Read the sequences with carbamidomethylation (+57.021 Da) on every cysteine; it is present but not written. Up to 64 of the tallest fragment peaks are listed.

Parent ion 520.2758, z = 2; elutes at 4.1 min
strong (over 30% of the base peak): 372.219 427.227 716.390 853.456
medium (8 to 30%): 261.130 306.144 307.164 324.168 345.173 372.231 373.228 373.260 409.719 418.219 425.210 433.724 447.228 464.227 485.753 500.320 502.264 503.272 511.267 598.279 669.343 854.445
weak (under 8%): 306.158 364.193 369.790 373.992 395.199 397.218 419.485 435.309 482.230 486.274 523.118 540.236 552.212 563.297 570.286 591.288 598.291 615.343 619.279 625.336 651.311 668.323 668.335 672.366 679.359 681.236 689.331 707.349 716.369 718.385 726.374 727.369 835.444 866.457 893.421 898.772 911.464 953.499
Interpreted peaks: y8(2+) at 427.227, y7 at 716.390, y8 at 853.456, y4 at 372.219, y5 at 500.320, b9(2+) at 447.228, b3 at 324.168, p-18(2+) at 511.267, internal TDK at 345.173, b4 at 425.210, y8-18(2+) at 418.219, b3-18 at 306.158, b6-17 at 651.311, y6 at 615.343, a4 at 397.218, b5 at 540.236, b6 at 668.335, y8-18 at 835.444
Proposed peptide: SVHTDKPGAK
Probability: 0.99
Modifications: none
Monoisotopic mass: 1038.5458 Da
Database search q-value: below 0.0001
Measured neutral mass: 1038.537 Da
Order not shown by the fragments: S1-V2, P7-A9

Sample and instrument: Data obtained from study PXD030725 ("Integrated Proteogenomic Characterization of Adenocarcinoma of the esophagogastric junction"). The sample derives from Homo sapiens. The sample: material: esophagogastric junction tissue. Protease: trypsin. The mass spectrometer used for acquisition was autoflex.